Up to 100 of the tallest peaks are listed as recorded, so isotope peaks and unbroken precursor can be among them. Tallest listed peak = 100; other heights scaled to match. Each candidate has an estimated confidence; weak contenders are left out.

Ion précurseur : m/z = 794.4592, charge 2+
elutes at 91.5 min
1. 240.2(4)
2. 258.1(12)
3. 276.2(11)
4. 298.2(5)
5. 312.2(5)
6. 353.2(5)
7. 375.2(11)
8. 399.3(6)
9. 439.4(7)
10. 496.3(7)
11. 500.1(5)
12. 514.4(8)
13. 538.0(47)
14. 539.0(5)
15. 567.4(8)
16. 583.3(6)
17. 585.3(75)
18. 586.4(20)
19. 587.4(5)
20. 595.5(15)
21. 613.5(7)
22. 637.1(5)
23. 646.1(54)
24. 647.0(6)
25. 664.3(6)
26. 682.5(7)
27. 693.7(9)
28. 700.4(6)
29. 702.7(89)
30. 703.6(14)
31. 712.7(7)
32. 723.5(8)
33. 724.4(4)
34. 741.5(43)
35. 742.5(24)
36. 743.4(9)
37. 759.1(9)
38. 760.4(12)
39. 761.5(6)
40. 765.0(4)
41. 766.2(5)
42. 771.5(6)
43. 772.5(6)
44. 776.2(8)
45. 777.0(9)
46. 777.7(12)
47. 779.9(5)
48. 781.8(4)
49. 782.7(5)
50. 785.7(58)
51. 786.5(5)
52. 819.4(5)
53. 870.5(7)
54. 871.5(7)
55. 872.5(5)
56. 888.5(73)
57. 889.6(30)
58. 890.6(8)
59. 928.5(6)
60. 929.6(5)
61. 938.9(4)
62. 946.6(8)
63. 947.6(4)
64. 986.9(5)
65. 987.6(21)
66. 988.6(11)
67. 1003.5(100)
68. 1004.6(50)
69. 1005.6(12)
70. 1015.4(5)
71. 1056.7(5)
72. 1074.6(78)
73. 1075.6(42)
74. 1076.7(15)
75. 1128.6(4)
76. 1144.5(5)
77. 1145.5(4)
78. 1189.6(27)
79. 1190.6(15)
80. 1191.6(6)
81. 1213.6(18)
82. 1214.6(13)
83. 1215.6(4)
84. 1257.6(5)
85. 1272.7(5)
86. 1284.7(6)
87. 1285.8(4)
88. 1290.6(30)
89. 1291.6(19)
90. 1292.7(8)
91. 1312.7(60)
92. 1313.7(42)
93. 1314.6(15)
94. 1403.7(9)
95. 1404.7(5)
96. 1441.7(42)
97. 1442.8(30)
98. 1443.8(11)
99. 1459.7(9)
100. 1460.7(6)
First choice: ALLTDSVFRPLVEK (prob. 99%)
Modifications: none | Formula: C73H122N18O21 | Calculated monoisotopic mass: 1586.9032 Da | Mass error: +0.4 ppm | Explained intensity: 78% | Bond coverage: 12 of 13 | Protein: L-ascorbate peroxidase, cytosolic (APX1, P48534) | Neutral mass: 1586.904 Da
Peaks accounted for: b9 = 1003.5, y12^2 = 702.7, y9 = 1074.6, y5 = 585.3, y7 = 888.5, b12 = 1312.7, precursor-H2O^2 = 785.7, y11^2 = 646.1, b9 M+1 = 1004.6, y9^2 = 538.0, y6 = 741.5, y9 M+1 = 1075.6, b13 = 1441.7, b12 M+1 = 1313.7, b13 M+1 = 1442.8, y7 M+1 = 889.6, y11 = 1290.6, y10 = 1189.6, y6 M+1 = 742.5, y8 = 987.6, y5 M+1 = 586.4, y11 M+1 = 1291.6, b11 = 1213.6, y10 M+1 = 1190.6, y10^2 = 595.5, b11 M+1 = 1214.6, y2-H2O = 258.1, y8 M+1 = 988.6, y2 = 276.2, y3 = 375.2, y12 = 1403.7, y13^2 = 759.1, b5 = 514.4, y5-H2O = 567.4, b5-H2O = 496.3, b7-H2O = 682.5, y7-NH3 = 871.5, y7-H2O = 870.5, b7 = 700.4, b4 = 399.3, b6-H2O = 583.3, y9-H2O = 1056.7, y11-H2O = 1272.7, a8 = 819.4, y12 M+1 = 1404.7, y7-NH3 M+1 = 872.5, b3 = 298.2

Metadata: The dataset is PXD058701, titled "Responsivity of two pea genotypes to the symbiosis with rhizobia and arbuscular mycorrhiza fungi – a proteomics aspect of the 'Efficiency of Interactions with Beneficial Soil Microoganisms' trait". Species sampled: Lathyrus oleraceus. Sample conditions: strain: k-3358 (low responsive); material: root; treatment: non-inoculated control; time: 4 weeks growth; medium: non-sterile soil. Protein cleavage by trypsin. Instrument and fragmentation method: LTQ Orbitrap, CID. Fragment m/z values are accurate only to about 0.5.